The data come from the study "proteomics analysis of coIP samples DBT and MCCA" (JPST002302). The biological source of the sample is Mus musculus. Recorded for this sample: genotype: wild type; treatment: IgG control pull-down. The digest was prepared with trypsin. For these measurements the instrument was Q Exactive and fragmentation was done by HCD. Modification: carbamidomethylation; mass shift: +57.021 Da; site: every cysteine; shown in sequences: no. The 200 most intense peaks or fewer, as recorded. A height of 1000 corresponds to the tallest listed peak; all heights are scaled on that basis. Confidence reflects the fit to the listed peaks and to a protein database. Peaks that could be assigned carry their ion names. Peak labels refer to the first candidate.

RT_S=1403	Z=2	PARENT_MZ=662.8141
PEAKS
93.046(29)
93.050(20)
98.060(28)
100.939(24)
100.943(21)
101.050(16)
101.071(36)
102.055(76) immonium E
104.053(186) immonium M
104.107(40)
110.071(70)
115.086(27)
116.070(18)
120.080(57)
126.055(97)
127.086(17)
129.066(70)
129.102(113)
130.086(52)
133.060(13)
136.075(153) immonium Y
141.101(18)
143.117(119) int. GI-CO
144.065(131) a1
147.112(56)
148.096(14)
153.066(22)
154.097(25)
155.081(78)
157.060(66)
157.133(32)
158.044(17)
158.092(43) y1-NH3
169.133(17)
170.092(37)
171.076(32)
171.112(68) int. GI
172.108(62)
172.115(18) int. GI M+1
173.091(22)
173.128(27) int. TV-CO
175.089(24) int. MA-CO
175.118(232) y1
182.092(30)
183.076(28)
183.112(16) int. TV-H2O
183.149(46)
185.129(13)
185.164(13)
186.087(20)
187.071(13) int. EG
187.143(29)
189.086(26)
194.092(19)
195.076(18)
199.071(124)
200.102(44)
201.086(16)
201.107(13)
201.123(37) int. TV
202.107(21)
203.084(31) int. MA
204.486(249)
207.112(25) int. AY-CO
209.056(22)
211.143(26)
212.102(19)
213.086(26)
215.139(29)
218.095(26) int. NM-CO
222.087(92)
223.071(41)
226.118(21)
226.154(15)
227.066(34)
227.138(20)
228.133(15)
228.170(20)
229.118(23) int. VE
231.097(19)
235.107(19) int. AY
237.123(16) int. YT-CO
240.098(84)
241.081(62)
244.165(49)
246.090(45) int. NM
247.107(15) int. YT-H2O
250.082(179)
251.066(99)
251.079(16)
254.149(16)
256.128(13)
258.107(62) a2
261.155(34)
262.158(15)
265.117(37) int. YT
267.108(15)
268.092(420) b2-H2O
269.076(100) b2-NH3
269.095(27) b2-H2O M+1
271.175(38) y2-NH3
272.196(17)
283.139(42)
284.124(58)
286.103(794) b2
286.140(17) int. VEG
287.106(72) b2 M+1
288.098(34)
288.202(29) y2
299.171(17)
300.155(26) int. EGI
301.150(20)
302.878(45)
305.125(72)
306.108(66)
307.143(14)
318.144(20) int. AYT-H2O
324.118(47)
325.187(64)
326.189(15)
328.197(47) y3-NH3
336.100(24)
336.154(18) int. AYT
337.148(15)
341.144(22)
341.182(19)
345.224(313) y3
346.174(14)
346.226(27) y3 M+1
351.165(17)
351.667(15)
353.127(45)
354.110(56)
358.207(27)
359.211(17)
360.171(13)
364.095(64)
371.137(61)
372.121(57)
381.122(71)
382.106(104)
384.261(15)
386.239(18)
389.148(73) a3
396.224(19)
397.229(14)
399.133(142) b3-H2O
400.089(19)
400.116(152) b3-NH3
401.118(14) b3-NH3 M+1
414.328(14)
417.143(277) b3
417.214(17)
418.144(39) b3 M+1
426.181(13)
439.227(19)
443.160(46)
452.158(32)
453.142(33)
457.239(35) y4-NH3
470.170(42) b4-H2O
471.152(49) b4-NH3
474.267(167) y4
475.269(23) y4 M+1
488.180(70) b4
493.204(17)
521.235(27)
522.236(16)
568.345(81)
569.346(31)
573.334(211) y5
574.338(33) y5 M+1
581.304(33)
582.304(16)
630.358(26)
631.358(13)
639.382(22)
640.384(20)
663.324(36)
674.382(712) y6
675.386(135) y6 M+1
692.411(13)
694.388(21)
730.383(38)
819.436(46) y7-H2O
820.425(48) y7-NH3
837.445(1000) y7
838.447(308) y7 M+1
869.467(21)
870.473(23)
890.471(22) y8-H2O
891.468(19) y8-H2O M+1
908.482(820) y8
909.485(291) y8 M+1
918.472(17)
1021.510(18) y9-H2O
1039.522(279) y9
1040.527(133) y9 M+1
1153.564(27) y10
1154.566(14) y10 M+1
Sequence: [Acetyl]-ENMAYTVEGIR (prob. 70%); alternatively other (prob. 30%)